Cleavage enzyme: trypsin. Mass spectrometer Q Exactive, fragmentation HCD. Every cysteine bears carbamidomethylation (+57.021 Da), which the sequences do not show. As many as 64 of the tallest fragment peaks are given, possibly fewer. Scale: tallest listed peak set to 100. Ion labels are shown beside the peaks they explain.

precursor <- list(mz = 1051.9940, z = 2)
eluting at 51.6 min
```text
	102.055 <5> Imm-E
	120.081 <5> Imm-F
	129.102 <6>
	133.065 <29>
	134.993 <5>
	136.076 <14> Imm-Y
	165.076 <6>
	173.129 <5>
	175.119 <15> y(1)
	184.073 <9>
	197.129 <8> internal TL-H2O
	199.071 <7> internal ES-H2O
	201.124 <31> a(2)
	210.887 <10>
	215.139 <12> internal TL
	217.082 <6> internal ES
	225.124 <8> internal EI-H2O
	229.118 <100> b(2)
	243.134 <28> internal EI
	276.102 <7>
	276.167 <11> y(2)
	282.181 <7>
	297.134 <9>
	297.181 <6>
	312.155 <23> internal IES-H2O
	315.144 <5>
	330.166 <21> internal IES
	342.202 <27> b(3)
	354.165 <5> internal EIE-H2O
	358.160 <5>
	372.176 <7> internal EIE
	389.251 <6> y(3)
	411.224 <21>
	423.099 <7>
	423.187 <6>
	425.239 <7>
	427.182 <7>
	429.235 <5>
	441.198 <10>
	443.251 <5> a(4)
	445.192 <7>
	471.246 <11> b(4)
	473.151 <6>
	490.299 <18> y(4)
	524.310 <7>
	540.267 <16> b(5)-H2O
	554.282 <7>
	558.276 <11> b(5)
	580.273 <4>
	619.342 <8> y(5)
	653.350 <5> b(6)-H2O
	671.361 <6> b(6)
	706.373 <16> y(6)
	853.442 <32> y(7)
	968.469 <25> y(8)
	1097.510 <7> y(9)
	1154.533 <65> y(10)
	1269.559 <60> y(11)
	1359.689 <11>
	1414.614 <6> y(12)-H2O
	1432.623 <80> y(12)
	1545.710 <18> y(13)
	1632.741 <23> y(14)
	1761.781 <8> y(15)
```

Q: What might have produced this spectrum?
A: VEIESLYDGEDFSETLTR
Probability: 99%

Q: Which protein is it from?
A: BiP (A0A1I8H5I1), residues 326 to 343 (not unique: other genes encoding it, 3).

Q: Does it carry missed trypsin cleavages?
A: It has none.